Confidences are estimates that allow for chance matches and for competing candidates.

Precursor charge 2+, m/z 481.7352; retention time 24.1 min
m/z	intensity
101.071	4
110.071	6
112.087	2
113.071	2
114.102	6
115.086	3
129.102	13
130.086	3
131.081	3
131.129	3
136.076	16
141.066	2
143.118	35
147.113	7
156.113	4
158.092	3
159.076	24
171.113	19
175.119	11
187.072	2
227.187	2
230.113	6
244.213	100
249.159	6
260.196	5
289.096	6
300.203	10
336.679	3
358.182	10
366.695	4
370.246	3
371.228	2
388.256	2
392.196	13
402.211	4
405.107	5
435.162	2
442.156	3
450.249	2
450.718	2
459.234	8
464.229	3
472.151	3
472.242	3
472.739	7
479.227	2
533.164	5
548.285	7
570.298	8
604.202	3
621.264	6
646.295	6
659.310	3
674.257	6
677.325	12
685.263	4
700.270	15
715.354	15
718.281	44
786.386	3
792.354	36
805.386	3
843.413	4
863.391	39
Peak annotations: {"147.113": "y1 +K", "260.196": "y2 +I", "388.256": "y3 +Q", "548.285": "y4 +C(+57.02)", "677.325": "y5 +E", "792.354": "y6 +D", "863.391": "y7 +A", "171.113": "b2 +VA", "129.102": "y1-H2O", "130.086": "y1-NH3", "370.246": "y3-H2O", "371.228": "y3-NH3", "685.263": "b6-H2O", "143.118": "a2", "405.107": "internal DEC(+57.02)", "533.164": "internal DEC(+57.02)Q", "101.071": "imm(Q)"}
Sequence: VADEC(+57.02)QIK
Probability correct: 99%
Modifications: carbamidomethylation on C5
Monoisotopic mass: 961.4539 Da
Precursor error: +2.0 ppm
Bond coverage: 7 of 7
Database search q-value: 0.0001

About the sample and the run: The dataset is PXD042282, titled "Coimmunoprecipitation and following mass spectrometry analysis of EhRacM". The sample under study is from Entamoeba histolytica HM-1:IMSS. Conditions of this sample: strain: HM-1:IMSS; material: trophozoites; genotype: empty vector (pEhEx-HA mock); treatment: DSP crosslinking; medium: BIS medium; extract: anti-HA co-immunoprecipitation eluate. The digestion used trypsin. MS instrument: Orbitrap Fusion Lumos.